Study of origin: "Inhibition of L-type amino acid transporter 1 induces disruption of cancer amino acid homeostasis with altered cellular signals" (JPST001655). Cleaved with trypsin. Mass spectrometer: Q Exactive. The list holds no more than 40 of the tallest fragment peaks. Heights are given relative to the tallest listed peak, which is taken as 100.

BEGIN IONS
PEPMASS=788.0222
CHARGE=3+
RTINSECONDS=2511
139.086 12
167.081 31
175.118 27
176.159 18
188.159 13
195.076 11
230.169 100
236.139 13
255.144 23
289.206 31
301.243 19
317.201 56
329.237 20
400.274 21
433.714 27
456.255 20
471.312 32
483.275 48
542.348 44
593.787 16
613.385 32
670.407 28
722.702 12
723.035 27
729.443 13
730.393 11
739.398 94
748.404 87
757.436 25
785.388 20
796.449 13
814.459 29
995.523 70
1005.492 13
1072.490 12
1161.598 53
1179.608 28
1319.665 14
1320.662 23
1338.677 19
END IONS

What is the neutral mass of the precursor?
Applying (m/z − 1.00728) × 3 yields 2361.045 Da.

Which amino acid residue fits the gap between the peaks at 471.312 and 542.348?
The gap equals 71.036 and corresponds to alanine (A), which has a residue mass of 71.037.

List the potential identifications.
* (tmt)-VAAAAGSGPS(ph)PPGS(ph)PGHDRER [0.99]

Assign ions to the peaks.
175.118,y_1
230.169,intact tag
301.243,a_1
329.237,b_1
400.274,b_2
433.714,y_7++
471.312,b_3
542.348,b_4
593.787,y_11-H3PO4++
613.385,b_5
670.407,b_6
729.443,a_7
757.436,b_7
796.449,b_8-H2O
814.459,b_8

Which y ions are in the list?
y1 and y7.